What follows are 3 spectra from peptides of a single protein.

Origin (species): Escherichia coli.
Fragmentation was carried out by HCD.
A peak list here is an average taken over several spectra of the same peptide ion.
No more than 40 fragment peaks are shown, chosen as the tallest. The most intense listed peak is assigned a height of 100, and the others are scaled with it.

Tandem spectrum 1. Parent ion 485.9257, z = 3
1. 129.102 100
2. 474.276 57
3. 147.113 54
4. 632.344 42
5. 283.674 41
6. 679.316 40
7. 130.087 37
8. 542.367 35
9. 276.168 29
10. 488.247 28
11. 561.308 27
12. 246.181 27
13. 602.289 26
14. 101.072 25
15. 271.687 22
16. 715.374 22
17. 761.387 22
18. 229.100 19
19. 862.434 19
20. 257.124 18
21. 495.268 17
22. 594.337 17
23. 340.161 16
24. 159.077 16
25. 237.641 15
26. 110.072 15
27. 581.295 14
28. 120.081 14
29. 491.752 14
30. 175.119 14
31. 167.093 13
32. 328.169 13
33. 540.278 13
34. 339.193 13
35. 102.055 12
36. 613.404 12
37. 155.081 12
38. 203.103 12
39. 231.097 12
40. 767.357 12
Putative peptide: T[Carbamidomethyl]KHAVTEASPMVK
Confidence: 0.99
Fragment annotation:
- y1+ +K, 147.113
- y2+ +V, 246.181
- y4+ +PM, 474.276
- y4++, 237.641
- y5+ +S, 561.308
- y6+ +A, 632.344
- y7+ +E, 761.387
- y8+ +T, 862.434
- b4+, 495.268
- b5+ +V, 594.337
- b9++, 491.752
- b10++ +P, 540.278
- y1-H2O+, 129.102
- y1-NH3+, 130.087
- b6-H2O++, 339.193
- internal-AS, 159.077
- internal-TE-CO, 203.103
- internal-PM, 229.100
- internal-TE, 231.097
- internal-PMV, 328.169
- imm(E), 102.055
- imm(H), 110.072

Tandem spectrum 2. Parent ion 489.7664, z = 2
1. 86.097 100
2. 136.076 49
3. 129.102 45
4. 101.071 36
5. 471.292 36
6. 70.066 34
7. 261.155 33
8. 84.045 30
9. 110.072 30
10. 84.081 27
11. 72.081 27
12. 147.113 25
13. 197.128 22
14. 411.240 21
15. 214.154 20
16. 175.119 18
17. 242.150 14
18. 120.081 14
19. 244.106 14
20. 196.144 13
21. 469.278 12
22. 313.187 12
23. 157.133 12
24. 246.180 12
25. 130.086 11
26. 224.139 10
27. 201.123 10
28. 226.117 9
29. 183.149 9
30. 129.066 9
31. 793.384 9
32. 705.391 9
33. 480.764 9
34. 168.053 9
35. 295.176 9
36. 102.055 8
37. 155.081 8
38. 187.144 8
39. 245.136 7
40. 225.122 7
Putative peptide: QLAYP[Dioxidation]INK
Confidence: 0.99
Fragment annotation:
- y1+ +K, 147.113
- y2+ +N, 261.155
- b2+ +QL, 242.150
- b3+ +A, 313.187
- y1-H2O+, 129.102
- y1-NH3+, 130.086
- b2-H2O+, 224.139
- b2-NH3+, 225.122
- b3-H2O+, 295.176
- a1+, 101.071
- a2+, 214.154
- p-H2O++, 480.764
- imm(P), 70.066
- imm(Q-NH3), 84.045
- imm(K-NH3), 84.081
- imm(L/I), 86.097
- imm(Y), 136.076

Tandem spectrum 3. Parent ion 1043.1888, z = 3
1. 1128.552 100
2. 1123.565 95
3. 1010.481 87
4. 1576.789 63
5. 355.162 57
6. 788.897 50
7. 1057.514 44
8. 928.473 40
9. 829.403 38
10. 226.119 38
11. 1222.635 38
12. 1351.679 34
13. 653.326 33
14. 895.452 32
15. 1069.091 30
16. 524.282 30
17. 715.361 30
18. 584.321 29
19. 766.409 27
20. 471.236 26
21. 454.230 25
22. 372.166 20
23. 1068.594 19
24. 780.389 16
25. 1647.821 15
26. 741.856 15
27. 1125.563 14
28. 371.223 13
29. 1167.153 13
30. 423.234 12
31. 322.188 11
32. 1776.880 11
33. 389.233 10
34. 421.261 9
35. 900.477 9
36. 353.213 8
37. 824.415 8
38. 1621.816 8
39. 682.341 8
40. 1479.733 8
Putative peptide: LHKAHY[Nitro]VLMNVEAPQEVIDELETTFR
Confidence: 0.99
Fragment annotation:
- y2+ +FR, 322.188
- y3+ +T, 423.234
- y4+ +T, 524.282
- y5+ +E, 653.326
- y6+ +L, 766.409
- y7+ +E, 895.452
- y8+ +D, 1010.481
- y9+ +I, 1123.565
- y10+ +V, 1222.635
- y12+ +QE, 1479.733
- y13+ +P, 1576.789
- y13++, 788.897
- y14+ +A, 1647.821
- y14++, 824.415
- b15+, 1776.880
- y13-NH3++, 780.389
- internal-PQ, 226.119
- internal-PQE, 355.162
- internal-PQEV, 454.230
- internal-PQEVID, 682.341

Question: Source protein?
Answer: Small ribosomal subunit protein bS6 (rpsF, P02358).

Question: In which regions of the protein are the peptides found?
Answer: QLAYPINK (46-53), LHKAHYVLMNVEAPQEVIDELETTFR (54-79), TKHAVTEASPMVK (92-104).

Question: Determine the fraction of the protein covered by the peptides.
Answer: The coverage comes to 47 of 135 residues, or 35%.